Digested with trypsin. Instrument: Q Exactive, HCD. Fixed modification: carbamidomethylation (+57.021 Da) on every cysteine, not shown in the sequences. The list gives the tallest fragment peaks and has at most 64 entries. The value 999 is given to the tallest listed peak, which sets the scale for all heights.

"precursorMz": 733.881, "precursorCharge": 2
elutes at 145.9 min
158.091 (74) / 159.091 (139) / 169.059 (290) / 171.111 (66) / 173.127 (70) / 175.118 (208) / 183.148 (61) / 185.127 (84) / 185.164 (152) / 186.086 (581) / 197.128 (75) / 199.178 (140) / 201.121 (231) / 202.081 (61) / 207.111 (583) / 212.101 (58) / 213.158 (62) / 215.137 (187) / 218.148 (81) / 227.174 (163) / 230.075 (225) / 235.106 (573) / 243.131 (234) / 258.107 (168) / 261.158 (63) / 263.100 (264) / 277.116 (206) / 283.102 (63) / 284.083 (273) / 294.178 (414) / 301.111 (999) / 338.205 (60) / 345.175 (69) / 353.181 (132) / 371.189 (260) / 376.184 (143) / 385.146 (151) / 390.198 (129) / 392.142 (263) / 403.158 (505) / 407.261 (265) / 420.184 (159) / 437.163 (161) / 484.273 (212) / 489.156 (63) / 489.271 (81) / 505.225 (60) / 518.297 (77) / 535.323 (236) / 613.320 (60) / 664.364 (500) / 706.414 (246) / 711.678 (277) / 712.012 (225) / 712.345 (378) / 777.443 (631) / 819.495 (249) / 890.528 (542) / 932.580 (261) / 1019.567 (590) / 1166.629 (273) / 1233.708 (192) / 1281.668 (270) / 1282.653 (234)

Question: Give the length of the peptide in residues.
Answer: 12 amino acid residues.

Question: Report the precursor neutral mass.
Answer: Mass (neutral) 1465.747 Da, computed as (m/z − 1.00728) × 2.

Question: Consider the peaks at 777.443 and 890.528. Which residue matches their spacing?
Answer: A gap of 113.085 fits leucine or isoleucine (L/I), residue mass 113.084.

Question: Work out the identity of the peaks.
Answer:
mz,ion
294.178,y2 +FK
407.261,y3 +L
535.323,y4 +Q
664.364,y5 +E
777.443,y6 +L
890.528,y7 +L
1019.567,y8 +E
1166.629,y9 +F
1281.668,y10 +D
186.086,b2 +AN
301.111,b3 +D
518.297,y4-NH3
169.059,b2-NH3
283.102,b3-H2O
284.083,b3-NH3
158.091,a2
199.178,internal LL-CO
202.081,internal ND-CO
215.137,internal EL-CO
227.174,internal LL
230.075,internal ND
235.106,internal DF-CO
243.131,internal EL
258.107,internal EQ
261.158,internal LF
263.100,internal DF
277.116,internal FE
353.181,internal LEQ-H2O
371.189,internal LEQ
390.198,internal FEL
392.142,internal DFE
484.273,internal LLEQ
505.225,internal DFEL

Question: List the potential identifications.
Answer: ANDFELLEQLFK - very strong

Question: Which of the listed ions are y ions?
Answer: y2, y3, y4, y5, y6, y7, y8, y9 and y10.

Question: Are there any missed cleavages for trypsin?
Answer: The peptide contains none.

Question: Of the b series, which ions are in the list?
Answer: b2 and b3.